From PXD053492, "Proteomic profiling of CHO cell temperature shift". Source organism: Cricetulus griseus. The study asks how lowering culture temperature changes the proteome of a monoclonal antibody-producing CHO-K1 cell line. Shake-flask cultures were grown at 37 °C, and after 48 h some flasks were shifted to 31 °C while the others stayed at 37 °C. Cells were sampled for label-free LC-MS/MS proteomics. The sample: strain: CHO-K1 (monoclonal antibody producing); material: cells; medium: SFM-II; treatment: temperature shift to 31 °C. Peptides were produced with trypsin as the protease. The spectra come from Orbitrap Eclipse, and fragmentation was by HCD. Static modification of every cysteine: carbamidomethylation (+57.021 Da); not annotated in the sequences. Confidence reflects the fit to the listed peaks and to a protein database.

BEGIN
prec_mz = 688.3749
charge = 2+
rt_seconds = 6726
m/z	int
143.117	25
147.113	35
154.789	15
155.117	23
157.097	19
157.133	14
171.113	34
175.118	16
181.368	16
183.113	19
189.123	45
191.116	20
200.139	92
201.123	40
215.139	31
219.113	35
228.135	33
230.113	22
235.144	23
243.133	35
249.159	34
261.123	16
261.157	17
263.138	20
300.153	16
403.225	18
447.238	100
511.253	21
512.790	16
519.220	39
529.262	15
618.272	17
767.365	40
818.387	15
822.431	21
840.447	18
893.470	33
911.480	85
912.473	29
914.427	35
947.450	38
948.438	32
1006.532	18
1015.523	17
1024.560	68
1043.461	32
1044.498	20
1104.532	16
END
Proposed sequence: VAEQTPLTALYVA - 99%
Mods: none
Calculated monoisotopic mass: 1374.7395 Da
Precursor error: -3.1 ppm
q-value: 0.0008
Residues the ladder does not order: V1-A2, Q4-T5, P6-T8, V12-A13
Ions assigned:
143.117,a2+
171.113,b2+
189.123,y2+
300.153,b3+
511.253,b5-H2O+
529.262,b5+
822.431,b8-H2O+
840.447,b8+
893.470,b9-H2O+
911.480,b9+
1024.560,b10+